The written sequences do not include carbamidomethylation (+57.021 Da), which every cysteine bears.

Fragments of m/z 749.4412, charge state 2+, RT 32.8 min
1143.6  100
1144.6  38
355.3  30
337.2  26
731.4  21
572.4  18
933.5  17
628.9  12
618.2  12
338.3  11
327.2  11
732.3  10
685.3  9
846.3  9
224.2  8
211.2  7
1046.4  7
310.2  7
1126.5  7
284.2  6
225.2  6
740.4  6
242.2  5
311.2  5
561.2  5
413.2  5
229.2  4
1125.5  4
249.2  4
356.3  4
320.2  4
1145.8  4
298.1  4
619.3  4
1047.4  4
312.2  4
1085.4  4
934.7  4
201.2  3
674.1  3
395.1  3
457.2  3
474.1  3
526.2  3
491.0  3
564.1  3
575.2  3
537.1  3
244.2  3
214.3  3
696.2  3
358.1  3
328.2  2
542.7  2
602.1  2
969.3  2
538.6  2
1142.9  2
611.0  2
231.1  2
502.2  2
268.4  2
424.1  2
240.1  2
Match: KLLPLSDLGSGGGKR
ID confidence: very high
Mods: none | Formula: C65H116N20O20 | Mass error: +0.2 ppm | Bond coverage: 9 of 14 | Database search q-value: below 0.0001 | Taxon: Bacillus subtilis | Residues the ladder does not order: P4-L5, G11-R15
What each peak is: b2-H2O 224.2 | b2 242.2 | a3 327.2 | b3-H2O 337.2 | b3 355.3 | b3 isotope 356.3 | y5-NH3 457.2 | y5 474.1 | y6 561.2 | y12++ 572.4 | y7 618.2 | y7 isotope 619.3 | y13++ 628.9 | y14++ 685.3 | y8 731.4 | y8 isotope 732.3 | p-H2O++ 740.4 | y9 846.3 | y10 933.5 | y10 isotope 934.7 | y12-H2O 1125.5 | y12-NH3 1126.5 | y12 1143.6 | y12 isotope 1144.6

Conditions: Material from Bacillus subtilis subsp. subtilis NCIB 3610 = ATCC 6051 = DSM 10 was analysed. Recorded for this sample: strain: NCIB 3610; material: pellicle biofilm cells; time: 28 h. Proteins were digested with trypsin. Fragmentation by HCD. MS2 resolution: low (0.5 m/z tolerance).